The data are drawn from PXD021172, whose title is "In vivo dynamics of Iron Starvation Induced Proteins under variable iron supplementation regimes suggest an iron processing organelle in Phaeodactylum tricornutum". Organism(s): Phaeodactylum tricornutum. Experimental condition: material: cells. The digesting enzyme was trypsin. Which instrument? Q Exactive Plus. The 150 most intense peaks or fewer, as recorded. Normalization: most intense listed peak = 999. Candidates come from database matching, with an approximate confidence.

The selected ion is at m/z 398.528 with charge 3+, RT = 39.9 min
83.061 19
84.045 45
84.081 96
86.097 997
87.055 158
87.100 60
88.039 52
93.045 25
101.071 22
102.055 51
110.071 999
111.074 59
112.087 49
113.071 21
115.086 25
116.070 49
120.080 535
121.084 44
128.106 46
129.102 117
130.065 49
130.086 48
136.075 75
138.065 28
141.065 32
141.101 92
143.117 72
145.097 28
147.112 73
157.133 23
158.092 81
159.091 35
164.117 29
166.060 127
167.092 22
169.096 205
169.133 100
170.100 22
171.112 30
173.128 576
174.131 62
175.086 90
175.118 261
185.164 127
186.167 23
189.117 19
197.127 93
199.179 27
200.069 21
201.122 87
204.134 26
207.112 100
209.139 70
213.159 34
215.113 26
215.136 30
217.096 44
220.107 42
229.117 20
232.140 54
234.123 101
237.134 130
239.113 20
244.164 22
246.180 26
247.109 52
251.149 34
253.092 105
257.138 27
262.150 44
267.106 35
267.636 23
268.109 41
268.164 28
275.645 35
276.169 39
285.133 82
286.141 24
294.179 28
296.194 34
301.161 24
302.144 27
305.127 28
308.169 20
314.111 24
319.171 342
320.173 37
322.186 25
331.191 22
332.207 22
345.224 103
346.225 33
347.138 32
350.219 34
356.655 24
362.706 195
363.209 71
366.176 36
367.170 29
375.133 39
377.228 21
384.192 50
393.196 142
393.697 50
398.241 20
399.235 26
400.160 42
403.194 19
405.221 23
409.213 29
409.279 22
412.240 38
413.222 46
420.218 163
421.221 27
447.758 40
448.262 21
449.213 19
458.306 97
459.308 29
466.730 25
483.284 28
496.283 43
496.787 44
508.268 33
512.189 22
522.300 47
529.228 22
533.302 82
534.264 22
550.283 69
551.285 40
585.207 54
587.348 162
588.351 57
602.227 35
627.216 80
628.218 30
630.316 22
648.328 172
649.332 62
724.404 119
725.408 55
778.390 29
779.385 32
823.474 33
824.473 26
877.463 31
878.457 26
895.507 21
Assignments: 175.118 y1+ +R | 262.150 y2+ +S | 319.171 y3+ +G | 420.218 y4+ +T | 533.302 y5+ +L | 648.328 y6+ +D | 393.196 y7++ +H | 466.730 y8++ +F | 158.092 y1-NH3+ | 301.161 y3-H2O+ | 302.144 y3-NH3+ | 403.194 y4-NH3+ | 630.316 y6-H2O+ | 384.192 y7-H2O++ | 87.055 a1+ | 234.123 a2+ | 197.127 int(LT-H2O) | 215.136 int(LT) | 229.117 int(DL) | 253.092 int(HD) | 257.138 int(FH-CO) | 285.133 int(FH) | 366.176 int(HDL) | 400.160 int(FHD) | 86.097 imm(L/I) | 88.039 imm(D) | 110.071 imm(H) | 112.087 imm(R-NH3) | 120.080 imm(F) | 87.100 imm(L/I) iso1 | 111.074 imm(H) iso1 | 121.084 imm(F) iso1 | 320.173 y3+ iso1 | 393.697 y7++ iso1 | 421.221 y4+ iso1 | 649.332 y6+ iso1
Plausible peptides:
- NFFHDLTGSR [high, 99%]
Mods: none | Formula: C53H76N16O16 | Matched intensity: 46% | Protein match: CS domain-containing protein (PHATRDRAFT_45182, B7FWR6) | Taxon: Phaeodactylum tricornutum | Measured neutral mass: 1192.562 Da
Probably mixed in: SIPAVHEILGR, 3+, precursor 397.90. Ions: 201.122 b2+ | 232.140 y2+ | 345.224 y3+ | 458.306 y4+ | 587.348 y5+ | 724.404 y6+ | 823.474 y7+